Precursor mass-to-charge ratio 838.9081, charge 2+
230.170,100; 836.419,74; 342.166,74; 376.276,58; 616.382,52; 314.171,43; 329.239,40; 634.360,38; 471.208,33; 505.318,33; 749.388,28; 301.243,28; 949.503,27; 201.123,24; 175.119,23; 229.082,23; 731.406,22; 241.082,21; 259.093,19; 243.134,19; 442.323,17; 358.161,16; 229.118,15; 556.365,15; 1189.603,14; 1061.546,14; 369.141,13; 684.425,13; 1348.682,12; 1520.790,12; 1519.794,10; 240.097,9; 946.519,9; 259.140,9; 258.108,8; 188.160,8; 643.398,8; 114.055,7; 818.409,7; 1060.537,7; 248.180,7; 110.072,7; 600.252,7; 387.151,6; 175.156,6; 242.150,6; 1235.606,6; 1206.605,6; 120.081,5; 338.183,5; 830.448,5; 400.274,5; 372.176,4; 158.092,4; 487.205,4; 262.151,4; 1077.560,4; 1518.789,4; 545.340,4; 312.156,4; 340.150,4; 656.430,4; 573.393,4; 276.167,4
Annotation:
ion	m/z
b1+	114.06
int. LS	201.12
b2+	229.08
int. DL	229.12
cleaved tag	230.17
int. EQ-H2O	240.10
int. EE-H2O	241.08
int. QL	242.15
int. LE	243.13
int. EQ	258.11
int. EE	259.09
a3+	314.17
int. DLE-H2O	340.15
b3+	342.17
int. DLE	358.16
int. EEQ-H2O	369.14
int. LEE	372.18
y1+	376.28
int. EEQ	387.15
b4+	471.21
int. DLEE	487.21
y2+	505.32
b5+	600.25
y3+	634.36
y4+	749.39
y5-H2O+	818.41
y5+	836.42
y6+	949.50
y7-NH3+	1060.54
y7+	1077.56
y8+	1206.61
Leading candidate: (ac)-ADLEEQLSDEEK(tmt)
Certainty: secure, 99%
Alternatives: none
Chemical formula: C67[13C]4H114N15[15N]O30
Theoretical neutral mass: 1675.7991 Da
Mass error: +1.5 ppm
Cleavages seen: 11 of 11
Source protein: F-actin-capping protein subunit alpha-2 (CAPZA2, P47755)
Organism: Homo sapiens
Measured neutral mass: 1675.802 Da

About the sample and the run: Proteins were cut into peptides with trypsin.